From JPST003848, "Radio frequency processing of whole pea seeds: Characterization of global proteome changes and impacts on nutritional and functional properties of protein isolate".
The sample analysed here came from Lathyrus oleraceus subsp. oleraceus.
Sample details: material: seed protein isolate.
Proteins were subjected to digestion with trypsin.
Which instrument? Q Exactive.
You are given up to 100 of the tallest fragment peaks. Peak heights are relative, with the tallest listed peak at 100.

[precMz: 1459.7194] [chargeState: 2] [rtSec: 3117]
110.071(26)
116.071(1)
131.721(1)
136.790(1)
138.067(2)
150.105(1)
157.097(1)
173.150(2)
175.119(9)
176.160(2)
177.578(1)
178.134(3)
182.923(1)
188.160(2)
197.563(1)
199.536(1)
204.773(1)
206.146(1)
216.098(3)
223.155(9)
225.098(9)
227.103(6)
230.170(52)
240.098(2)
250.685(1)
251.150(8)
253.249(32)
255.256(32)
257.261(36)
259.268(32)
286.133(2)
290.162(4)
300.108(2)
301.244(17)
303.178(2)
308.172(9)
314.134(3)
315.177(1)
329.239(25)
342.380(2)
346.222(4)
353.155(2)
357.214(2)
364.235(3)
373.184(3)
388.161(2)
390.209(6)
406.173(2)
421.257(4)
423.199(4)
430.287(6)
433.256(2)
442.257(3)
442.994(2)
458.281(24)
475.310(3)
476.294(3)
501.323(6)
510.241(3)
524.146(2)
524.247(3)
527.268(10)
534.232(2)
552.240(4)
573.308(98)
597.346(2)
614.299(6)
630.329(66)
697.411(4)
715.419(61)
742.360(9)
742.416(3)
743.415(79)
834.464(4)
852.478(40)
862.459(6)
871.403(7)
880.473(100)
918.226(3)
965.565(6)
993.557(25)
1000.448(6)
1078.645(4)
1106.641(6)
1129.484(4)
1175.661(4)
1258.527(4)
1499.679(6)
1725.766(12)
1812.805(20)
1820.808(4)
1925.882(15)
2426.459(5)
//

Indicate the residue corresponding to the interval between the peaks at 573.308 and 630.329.
The separation is 57.021, consistent with glycine (G) at residue mass 57.021.

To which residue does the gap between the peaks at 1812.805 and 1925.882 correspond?
Gap: 113.077 | Match: leucine or isoleucine (L/I) | Residue mass: 113.084

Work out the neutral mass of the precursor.
2917.424 Da, where the mass equals 2 times (m/z − 1.00728).

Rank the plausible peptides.
(tmt)-VEDGLHIISPELQEEEEQSHSQR (confidence 99%)

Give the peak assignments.
880.473 -> b6, 573.308 -> b3, 743.415 -> b5, 630.329 -> b4, 715.419 -> a5, 230.170 -> intact tag, 852.478 -> a6, 110.071 -> Imm-H, 329.239 -> b1, 993.557 -> b7, 458.281 -> b2, 1812.805 -> y15, 301.244 -> a1, 1925.882 -> y16, 1725.766 -> y14, 527.268 -> y4, 225.098 -> int SH, 223.155 -> int LH-CO, 742.360 -> y6, 308.172 -> int GLH, 175.119 -> y1, 251.150 -> int LH, 871.403 -> y7, 430.287 -> a2, 227.103 -> int PE, 1000.448 -> y8, 862.459 -> b6-H2O, 965.565 -> a7, 1106.641 -> b8, 390.209 -> y3, 614.299 -> y5, 1499.679 -> y12, 1129.484 -> y9, 421.257 -> int GLHI, 423.199 -> int DGLH, 1175.661 -> b9-H2O, 1258.527 -> y10, 1078.645 -> a8, 314.134 -> int SPE, 510.241 -> y4-NH3, 364.235 -> int LHI, 373.184 -> y3-NH3, 216.098 -> int QS, 303.178 -> y2, 353.155 -> int QSH

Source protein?
Legumin B (LEGB, P14594, Pisum sativum), residues 40 to 62; it is shared, with other genes numbering 2.